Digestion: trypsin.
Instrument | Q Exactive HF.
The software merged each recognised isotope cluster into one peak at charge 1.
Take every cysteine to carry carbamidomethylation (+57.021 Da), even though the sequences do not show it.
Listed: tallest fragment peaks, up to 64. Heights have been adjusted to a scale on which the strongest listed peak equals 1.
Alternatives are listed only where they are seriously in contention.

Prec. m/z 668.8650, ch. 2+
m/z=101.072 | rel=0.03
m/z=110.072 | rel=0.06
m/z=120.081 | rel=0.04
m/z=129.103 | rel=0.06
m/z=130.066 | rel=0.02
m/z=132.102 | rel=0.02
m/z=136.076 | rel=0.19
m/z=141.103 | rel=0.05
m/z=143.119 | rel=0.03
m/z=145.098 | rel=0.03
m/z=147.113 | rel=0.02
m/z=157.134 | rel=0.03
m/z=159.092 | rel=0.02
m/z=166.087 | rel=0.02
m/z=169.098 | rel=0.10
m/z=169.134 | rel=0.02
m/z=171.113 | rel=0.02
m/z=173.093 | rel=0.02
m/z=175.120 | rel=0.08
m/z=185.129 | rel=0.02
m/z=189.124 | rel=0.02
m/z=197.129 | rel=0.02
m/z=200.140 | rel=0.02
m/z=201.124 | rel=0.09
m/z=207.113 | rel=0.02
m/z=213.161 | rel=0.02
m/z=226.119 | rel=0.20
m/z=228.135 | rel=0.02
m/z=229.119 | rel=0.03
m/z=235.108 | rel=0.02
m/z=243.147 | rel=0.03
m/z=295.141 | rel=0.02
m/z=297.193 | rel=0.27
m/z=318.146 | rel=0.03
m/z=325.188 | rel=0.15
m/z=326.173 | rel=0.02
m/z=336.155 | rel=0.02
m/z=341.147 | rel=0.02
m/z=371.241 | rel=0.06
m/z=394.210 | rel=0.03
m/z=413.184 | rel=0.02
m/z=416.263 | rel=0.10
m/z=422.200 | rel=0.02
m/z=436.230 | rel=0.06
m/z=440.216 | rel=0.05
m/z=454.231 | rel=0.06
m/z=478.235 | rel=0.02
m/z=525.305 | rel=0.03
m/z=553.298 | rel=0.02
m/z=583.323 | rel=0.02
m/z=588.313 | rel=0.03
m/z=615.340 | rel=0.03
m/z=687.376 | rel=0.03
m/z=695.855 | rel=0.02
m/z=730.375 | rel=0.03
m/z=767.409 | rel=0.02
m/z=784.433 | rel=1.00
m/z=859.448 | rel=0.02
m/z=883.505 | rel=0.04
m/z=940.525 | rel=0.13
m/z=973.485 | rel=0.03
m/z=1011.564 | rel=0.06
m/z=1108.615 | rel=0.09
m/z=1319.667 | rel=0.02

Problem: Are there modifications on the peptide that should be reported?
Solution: No modification to report.

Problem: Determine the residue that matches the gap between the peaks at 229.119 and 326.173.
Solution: It works out to 97.054, which fits proline (P) (residue mass 97.053).

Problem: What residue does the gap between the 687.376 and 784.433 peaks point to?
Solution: The separation is 97.057, consistent with proline (P) at residue mass 97.053.

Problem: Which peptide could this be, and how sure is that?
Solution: {"DLPAGVPVGDAAVR": "99%"}

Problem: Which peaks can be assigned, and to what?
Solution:
  141.103 PA-CO internal
  143.119 AV-CO internal
  169.098 PA internal
  169.134 VP-CO internal
  171.113 AV internal
  175.120 y(1)
  197.129 VP internal
  201.124 a(2)
  226.119 PAG internal
  228.135 AGV internal
  229.119 b(2)
  325.188 PAGV internal
  326.173 b(3)
  416.263 y(4)
  440.216 PVGDA internal
  454.231 b(5)
  525.305 a(6)
  553.298 b(6)
  588.313 y(6)
  687.376 y(7)
  767.409 y(8)-NH3
  784.433 y(8)
  883.505 y(9)
  940.525 y(10)
  1011.564 y(11)
  1108.615 y(12)

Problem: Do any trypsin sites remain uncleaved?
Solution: No missed cleavages.